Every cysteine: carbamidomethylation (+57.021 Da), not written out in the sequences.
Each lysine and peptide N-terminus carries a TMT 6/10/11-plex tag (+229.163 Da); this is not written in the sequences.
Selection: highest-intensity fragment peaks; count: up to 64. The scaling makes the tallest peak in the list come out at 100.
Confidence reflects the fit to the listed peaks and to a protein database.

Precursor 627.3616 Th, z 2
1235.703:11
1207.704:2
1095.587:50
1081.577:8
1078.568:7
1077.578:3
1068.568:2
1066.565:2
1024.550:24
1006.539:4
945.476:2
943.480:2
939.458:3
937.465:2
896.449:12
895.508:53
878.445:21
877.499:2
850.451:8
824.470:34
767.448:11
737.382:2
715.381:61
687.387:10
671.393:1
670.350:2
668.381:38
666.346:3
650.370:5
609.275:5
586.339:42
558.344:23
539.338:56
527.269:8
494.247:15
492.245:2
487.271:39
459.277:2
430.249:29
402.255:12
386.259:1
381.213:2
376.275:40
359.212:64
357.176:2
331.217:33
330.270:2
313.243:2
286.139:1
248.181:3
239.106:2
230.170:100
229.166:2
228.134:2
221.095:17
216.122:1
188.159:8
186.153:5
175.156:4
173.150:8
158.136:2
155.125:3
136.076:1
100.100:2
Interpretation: EAGVEYK (very strong, 99%)
Formula: C51[13C]8H94N10[15N]2O17; Precursor error: +1.4 ppm; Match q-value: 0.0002; Protein match: Large ribosomal subunit protein uL10 (rplJ, P66048); Observed mass: 1252.709 Da; Residues the ladder does not order: none
Labelled peaks:
1235.703:11 <none>
1207.704:2 <none>
1095.587:50 <none>
1081.577:8 <none>
1078.568:7 <none>
1077.578:3 <none>
1068.568:2 <none>
1066.565:2 <none>
1024.550:24 <none>
1006.539:4 <none>
945.476:2 <none>
943.480:2 <none>
939.458:3 <none>
937.465:2 <none>
896.449:12 <none>
895.508:53 <y6>
878.445:21 <b6>
877.499:2 <y6-H2O>
850.451:8 <a6>
824.470:34 <y5>
767.448:11 <y4>
737.382:2 <none>
715.381:61 <b5>
687.387:10 <a5>
671.393:1 <none>
670.350:2 <none>
668.381:38 <y3>
666.346:3 <none>
650.370:5 <y3-H2O>
609.275:5 <none>
586.339:42 <b4>
558.344:23 <a4>
539.338:56 <y2>
527.269:8 <none>
494.247:15 <none>
492.245:2 <none>
487.271:39 <b3>
459.277:2 <a3>
430.249:29 <b2>
402.255:12 <a2>
386.259:1 <none>
381.213:2 <none>
376.275:40 <y1>
359.212:64 <b1>
357.176:2 <internal AGVE>
331.217:33 <a1>
330.270:2 <none>
313.243:2 <none>
286.139:1 <internal GVE>
248.181:3 <none>
239.106:2 <none>
230.170:100 <tag ion>
229.166:2 <none>
228.134:2 <internal AGV>
221.095:17 <none>
216.122:1 <none>
188.159:8 <none>
186.153:5 <none>
175.156:4 <none>
173.150:8 <none>
158.136:2 <none>
155.125:3 <none>
136.076:1 <Imm-Y>
100.100:2 <none>

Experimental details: This one is from Staphylococcus aureus. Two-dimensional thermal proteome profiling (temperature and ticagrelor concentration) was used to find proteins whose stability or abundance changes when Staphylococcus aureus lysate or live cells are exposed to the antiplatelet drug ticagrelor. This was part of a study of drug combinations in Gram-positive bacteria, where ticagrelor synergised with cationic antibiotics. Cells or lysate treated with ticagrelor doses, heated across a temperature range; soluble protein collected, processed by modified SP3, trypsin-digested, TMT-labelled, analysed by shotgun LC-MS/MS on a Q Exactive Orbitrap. The sample: tmt mix: ticagrelor doses and temperatures (2D thermal proteome profiling). The digesting enzyme was trypsin. Acquisition was done on Q Exactive.